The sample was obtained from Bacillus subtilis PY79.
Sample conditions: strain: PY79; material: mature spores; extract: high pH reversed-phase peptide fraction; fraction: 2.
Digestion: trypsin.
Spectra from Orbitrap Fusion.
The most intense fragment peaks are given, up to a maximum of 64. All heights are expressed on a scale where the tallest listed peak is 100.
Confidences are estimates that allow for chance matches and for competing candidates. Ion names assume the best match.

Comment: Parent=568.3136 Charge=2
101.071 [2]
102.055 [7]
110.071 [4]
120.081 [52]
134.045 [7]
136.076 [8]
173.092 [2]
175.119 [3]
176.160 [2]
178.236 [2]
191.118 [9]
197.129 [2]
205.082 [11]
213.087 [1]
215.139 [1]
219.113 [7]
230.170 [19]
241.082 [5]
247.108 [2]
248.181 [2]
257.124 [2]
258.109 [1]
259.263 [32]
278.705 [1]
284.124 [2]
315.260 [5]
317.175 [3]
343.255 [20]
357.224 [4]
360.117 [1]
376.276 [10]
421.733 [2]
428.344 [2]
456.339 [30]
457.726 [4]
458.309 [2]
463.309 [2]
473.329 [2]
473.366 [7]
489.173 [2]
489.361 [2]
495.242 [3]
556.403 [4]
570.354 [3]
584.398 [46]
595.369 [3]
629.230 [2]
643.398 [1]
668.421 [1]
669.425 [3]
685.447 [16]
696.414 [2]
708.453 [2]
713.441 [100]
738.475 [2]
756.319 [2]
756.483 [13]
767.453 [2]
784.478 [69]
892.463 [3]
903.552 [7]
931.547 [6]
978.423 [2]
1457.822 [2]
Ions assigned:
| m/z | ion |
|---|---|
| 713.44 | b4 |
| 784.48 | b5 |
| 120.08 | immonium F |
| 584.40 | b3 |
| 456.34 | b2 |
| 343.26 | b1 |
| 230.17 | intact tag |
| 685.45 | a4 |
| 756.48 | a5 |
| 205.08 | y2 |
| 191.12 | int. AF-CO |
| 134.05 | y1 |
| 903.55 | a6 |
| 102.06 | immonium E |
| 219.11 | int. AF |
| 931.55 | b6 |
| 315.26 | a1 |
| 556.40 | a3 |
| 428.34 | a2 |
| 767.45 | b5-NH3 |
| 101.07 | immonium Q |
| 696.41 | b4-NH3 |
| 258.11 | int. QE |
ID: [+229.1629]-LLQEAFAD
Confidence in the match: very strong
Modified residues: a TMT 6/10/11-plex tag on the N-terminus
Molecular formula: C49[13C]4H83N10[15N]O16
Mass error: +0.2 ppm
Cleavages seen: 7 of 7
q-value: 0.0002
Order not shown by the fragments: none